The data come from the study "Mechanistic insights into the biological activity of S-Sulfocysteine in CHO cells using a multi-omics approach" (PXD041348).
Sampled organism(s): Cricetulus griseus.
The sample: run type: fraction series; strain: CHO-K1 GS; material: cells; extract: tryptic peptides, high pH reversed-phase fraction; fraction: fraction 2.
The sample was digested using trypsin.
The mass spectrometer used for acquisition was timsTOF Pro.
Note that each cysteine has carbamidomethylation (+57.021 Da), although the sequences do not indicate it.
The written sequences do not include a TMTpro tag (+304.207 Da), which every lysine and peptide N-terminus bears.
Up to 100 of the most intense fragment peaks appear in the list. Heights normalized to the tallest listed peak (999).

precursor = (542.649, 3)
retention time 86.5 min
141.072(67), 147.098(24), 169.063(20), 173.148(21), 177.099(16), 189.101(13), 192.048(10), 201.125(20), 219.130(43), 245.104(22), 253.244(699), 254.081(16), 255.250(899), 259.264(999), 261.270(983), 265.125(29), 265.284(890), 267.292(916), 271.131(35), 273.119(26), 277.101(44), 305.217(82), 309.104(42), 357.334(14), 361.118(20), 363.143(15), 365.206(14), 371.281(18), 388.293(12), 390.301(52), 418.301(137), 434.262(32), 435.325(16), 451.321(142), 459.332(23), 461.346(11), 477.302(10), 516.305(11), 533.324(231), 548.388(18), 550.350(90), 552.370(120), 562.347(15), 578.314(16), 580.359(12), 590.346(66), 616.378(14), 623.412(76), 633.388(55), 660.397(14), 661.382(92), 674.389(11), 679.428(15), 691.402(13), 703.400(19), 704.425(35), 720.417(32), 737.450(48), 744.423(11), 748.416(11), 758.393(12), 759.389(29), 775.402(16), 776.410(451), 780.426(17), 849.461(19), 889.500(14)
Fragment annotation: 451.321 (y1) | 552.370 (y2) | 623.412 (y3) | 737.450 (y4) | 418.301 (b1) | 533.324 (b2) | 661.382 (b3) | 776.410 (b4) | 889.500 (b5) | 720.417 (y4-NH3) | 758.393 (b4-H2O) | 759.389 (b4-NH3) | 390.301 (a1) | 633.388 (a3) | 748.416 (a4) | 305.217 (tag ion)
Rank 1: LDQDINATK (prob. 99%)
Elemental formula: C58[13C]14H122N14[15N]4O23
Theoretical neutral mass: 1624.9281 Da
Share of listed intensity explained: 20%
Backbone bonds with an ion: 8 of 8
Observed mass: 1624.925 Da